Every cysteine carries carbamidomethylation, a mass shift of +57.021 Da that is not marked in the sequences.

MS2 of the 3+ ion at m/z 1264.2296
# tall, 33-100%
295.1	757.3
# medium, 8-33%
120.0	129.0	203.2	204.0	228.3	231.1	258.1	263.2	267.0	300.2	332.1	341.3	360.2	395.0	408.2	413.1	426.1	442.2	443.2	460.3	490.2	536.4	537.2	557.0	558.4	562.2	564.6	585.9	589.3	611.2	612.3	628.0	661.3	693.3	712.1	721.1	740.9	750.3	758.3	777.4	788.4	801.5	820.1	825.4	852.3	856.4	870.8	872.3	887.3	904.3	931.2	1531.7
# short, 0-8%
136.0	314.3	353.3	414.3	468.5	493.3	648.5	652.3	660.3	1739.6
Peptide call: M(ox)FFDALYDEDVVKEDAFYSWESSKDPAEQQGK, probability 99%
Chemical formula: C170H240N38O59S
Precursor mass error: +0.0 ppm
Bond coverage: 13 of 31
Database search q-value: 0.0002
Neutral mass: 3789.667 Da
Order taken from the database: M1-F2, F3-D4, L6-Y7, D8-V12, K13-W20, E21-K24, G31-K32
Identified fragments: 120.0 immonium F; 129.0 y1-H2O; 136.0 immonium Y; 204.0 y2; 267.0 a2; 295.1 b2; 332.1 y3; 442.2 b3 or y4-H2O; 460.3 y4; 557.0 b4; 589.3 y5; 628.0 b5; 652.3 y12++; 660.3 y6; 757.3 y7; 758.3 y7 isotope; 777.4 y20+++; 872.3 y8; 904.3 b7

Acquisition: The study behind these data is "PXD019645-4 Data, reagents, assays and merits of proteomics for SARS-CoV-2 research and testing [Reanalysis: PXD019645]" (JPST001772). The proteins underwent trypsin digestion. The data come from Orbitrap Fusion Lumos. The fragment scans are low resolution (about ±0.5 m/z).